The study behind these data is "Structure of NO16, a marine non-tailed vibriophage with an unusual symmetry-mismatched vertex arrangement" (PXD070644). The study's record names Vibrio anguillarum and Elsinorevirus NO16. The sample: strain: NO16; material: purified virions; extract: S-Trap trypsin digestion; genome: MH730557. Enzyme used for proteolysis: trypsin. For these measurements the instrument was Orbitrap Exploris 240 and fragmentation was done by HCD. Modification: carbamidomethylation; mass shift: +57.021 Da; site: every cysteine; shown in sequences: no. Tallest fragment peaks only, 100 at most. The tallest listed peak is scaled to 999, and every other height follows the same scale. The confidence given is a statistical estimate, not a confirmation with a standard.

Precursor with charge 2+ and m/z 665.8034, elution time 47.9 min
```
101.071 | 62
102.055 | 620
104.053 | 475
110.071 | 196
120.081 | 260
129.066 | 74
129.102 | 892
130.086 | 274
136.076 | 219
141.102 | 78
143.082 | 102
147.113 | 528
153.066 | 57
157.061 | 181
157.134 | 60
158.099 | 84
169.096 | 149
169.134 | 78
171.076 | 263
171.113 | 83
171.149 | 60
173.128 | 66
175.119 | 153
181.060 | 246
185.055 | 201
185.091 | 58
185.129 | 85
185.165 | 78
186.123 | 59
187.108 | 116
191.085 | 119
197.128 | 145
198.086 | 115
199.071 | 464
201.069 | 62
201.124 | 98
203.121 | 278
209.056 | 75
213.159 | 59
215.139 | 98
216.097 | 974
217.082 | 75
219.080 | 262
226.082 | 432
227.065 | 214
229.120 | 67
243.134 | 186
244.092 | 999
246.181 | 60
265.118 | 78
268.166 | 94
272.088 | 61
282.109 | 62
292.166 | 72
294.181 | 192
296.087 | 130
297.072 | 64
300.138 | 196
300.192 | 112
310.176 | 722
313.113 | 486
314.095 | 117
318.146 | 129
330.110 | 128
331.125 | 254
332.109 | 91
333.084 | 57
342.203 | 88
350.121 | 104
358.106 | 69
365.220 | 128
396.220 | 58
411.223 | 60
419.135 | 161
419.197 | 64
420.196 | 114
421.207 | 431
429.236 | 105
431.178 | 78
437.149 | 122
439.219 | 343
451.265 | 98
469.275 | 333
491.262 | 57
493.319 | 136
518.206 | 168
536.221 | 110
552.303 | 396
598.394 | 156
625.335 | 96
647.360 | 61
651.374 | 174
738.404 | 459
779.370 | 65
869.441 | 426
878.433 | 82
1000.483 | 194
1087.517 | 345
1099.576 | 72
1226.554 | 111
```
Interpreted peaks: 102.055 Imm-E; 104.053 Imm-M; 129.102 y_1-H2O; 130.086 y_1-NH3; 136.076 Imm-Y; 147.113 y_1; 169.096 int SV-H2O; 185.165 int VI-CO; 187.108 int SV; 191.085 int SM-CO; 199.071 int ES-H2O; 201.069 int SM-H2O; 213.159 int VI; 215.139 int IE-CO; 216.097 a_2; 217.082 int ES; 219.080 int SM; 226.082 b_2-H2O; 227.065 b_2-NH3; 243.134 int IE; 244.092 b_2; 292.166 y_2-H2O; 300.138 int MSV-H2O; 300.192 int SVI; 310.176 y_2; 313.113 b_3-H2O; 314.095 b_3-NH3; 318.146 int MSV; 331.125 b_3; 332.109 int SMM-H2O; 342.203 int VIE; 350.121 int SMM; 421.207 y_3-H2O; 429.236 int SVIE; 437.149 int SMMS; 439.219 y_3; 552.303 y_4; 651.374 y_5; 738.404 y_6; 869.441 y_7; 1000.483 y_8; 1087.517 y_9
Proposed sequence: NESMMSVIEYK, almost certain, 99%
Elemental formula: C56H91N13O20S2
Calculated mass: 1329.5945 Da
Species: Vibrio anguillarum
Neutral mass: 1329.592 Da
Residues the ladder does not order: N1-E2